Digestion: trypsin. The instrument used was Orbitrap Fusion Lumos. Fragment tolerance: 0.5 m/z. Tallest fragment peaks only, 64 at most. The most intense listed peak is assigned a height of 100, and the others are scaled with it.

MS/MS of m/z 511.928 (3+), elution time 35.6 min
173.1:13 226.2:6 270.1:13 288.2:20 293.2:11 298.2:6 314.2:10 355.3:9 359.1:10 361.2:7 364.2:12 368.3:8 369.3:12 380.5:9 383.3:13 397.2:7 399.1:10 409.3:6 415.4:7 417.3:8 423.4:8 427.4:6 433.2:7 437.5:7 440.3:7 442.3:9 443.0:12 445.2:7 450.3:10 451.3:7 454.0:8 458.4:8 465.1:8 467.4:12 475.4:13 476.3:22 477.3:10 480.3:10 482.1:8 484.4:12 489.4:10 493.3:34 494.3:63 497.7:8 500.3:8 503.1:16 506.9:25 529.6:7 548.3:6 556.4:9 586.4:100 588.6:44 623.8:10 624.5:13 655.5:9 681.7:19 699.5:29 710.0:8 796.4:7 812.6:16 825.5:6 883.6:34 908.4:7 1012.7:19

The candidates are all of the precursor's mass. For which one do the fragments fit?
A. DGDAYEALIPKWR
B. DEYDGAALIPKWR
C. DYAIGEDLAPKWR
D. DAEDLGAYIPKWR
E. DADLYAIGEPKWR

Choose A, DGDAYEALIPKWR. Matching b and y ions: 17 for A, 9 for B, 6 for C, 7 for D and 7 for E.

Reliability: very strong
Assigned peaks: 586.4 is y4; 588.6 is y9 2+; 883.6 is y7; 699.5 is y5; 506.9 is y8 2+; 288.2 is b3; 681.7 is y11 2+; 1012.7 is y8; 812.6 is y6; 173.1 is b2; 270.1 is b3-H2O; 359.1 is b4; 489.4 is y3; 623.8 is y10 2+; 442.3 is y7 2+; 710.0 is y12 2+; 361.2 is y2; 409.3 is b8-H2O 2+